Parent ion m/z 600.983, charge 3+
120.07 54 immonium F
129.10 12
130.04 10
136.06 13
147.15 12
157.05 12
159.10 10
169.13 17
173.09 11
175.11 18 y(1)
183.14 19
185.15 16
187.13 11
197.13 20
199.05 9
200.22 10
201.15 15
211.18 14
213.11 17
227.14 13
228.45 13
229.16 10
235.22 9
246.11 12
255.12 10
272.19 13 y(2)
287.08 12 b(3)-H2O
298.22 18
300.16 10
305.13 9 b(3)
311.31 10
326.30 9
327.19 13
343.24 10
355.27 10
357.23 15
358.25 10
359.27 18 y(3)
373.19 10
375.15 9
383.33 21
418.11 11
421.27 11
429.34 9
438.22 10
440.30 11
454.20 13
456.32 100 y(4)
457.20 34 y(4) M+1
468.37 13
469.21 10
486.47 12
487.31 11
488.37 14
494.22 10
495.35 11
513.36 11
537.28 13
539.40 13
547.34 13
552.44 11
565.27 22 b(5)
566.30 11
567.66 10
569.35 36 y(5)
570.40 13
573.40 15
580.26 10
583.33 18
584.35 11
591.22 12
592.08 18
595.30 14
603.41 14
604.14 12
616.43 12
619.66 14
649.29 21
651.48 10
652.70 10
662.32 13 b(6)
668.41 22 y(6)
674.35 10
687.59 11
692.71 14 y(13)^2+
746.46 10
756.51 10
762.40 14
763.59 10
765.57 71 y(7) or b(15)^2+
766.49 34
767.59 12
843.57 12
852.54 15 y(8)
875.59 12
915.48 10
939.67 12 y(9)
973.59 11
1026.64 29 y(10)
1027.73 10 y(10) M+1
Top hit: GSC(+57.02)LFPLSSSPVIPSPR, probability 99%
PTMs: carbamidomethylation on C3; Calculated monoisotopic mass: 1799.9240 Da; Intensity explained: 33%; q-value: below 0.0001; Protein match: Uncharacterized protein (TGME49_240510, S8GFU2); Taxon: Toxoplasma gondii; Measured neutral mass: 1799.927 Da; Stretches of unproven order: G1-C3, S10-P11

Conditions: This sample is of Toxoplasma gondii origin. The protein sample was treated with trypsin for digestion. Recorded on Orbitrap Eclipse. Fragments were measured at unit resolution, so match them within 0.5 m/z.